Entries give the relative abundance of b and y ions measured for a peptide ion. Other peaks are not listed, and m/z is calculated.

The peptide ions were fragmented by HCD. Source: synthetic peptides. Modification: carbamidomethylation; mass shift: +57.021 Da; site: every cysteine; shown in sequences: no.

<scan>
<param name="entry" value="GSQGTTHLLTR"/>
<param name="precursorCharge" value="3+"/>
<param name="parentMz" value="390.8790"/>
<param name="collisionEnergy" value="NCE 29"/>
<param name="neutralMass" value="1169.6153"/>
<peak_mz>145.061 175.119 276.167 320.200 370.724 389.251 421.248 449.759 502.335 639.394 740.441 841.489 898.510</peak_mz>
<ab>63 45 35 65 38 73 21 81 100 58 32 5 21</ab>
<ann>"b2" "y1" "y2" "y5++" "y6++" "y3" "y7++" "y8++" "y4" "y5" "y6" "y7" "y8"</ann>
</scan>

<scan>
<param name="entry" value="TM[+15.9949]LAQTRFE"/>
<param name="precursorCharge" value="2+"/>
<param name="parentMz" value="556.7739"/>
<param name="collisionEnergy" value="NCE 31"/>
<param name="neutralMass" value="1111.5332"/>
<peak_mz>148.060 249.090 295.129 362.174 409.713 433.212 451.230 483.247 506.250 552.278 662.318 680.336 751.373 818.419 864.457 1011.493</peak_mz>
<ab>20 56 5 23 5 8 8 2 4 17 2 33 66 5 100 3</ab>
<ann>"y1" "b2" "y2" "b3" "b7++" "b4" "y3" "b8++" "y8++" "y4" "b6" "y5" "y6" "b7" "y7" "y8"</ann>
</scan>

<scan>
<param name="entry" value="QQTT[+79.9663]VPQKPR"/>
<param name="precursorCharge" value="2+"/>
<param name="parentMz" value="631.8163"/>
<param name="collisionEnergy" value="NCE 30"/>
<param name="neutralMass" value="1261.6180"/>
<peak_mz>175.119 257.124 272.172 313.193 358.172 400.267 528.325 625.378 724.446 1006.508</peak_mz>
<ab>2 8 11 3 2 4 3 100 14 5</ab>
<ann>"y1" "b2" "y2" "y5++" "b3" "y3" "y4" "y5" "y6" "y8"</ann>
</scan>